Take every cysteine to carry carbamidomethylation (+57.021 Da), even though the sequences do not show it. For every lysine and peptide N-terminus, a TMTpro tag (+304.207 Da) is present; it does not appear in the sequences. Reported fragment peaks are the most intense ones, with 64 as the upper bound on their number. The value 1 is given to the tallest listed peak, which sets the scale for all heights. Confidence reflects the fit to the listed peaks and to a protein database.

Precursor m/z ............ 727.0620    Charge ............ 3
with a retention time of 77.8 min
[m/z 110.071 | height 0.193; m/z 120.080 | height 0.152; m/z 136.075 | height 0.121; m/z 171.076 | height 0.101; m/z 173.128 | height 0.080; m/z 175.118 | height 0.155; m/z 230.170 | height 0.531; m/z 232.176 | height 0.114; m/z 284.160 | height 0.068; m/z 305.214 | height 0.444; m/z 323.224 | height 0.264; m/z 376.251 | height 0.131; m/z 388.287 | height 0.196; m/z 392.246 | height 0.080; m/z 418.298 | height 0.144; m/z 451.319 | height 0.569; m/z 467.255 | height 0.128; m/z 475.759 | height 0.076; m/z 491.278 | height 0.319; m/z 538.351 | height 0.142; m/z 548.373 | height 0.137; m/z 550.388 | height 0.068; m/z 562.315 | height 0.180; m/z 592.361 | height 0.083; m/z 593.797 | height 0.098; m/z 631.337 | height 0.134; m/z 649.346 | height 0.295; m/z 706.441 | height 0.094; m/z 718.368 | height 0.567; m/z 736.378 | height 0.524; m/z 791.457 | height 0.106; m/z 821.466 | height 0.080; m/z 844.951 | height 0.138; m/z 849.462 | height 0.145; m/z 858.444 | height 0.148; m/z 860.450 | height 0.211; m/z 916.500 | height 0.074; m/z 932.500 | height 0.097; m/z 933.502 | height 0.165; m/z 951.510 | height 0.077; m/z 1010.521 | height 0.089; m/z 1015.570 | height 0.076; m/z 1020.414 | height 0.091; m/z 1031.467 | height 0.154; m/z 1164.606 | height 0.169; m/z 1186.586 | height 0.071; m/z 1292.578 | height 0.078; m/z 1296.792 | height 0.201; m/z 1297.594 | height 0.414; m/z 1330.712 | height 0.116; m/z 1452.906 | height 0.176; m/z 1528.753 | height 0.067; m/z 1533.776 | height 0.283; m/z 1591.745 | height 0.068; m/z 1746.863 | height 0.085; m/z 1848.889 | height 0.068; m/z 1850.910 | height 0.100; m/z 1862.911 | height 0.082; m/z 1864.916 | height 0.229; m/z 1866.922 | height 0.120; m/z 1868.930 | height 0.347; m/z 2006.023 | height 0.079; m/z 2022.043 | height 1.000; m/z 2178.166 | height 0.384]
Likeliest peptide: no reliable match
Precursor neutral mass: 2178.164 Da

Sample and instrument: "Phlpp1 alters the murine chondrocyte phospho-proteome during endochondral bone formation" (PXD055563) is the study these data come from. The sample comes from Mus musculus. Conditions of this sample: material: chondrocytes; extract: total protein (unenriched); fraction: 02. Proteolytic enzyme: trypsin. What were the spectra measured on? Orbitrap Fusion Lumos.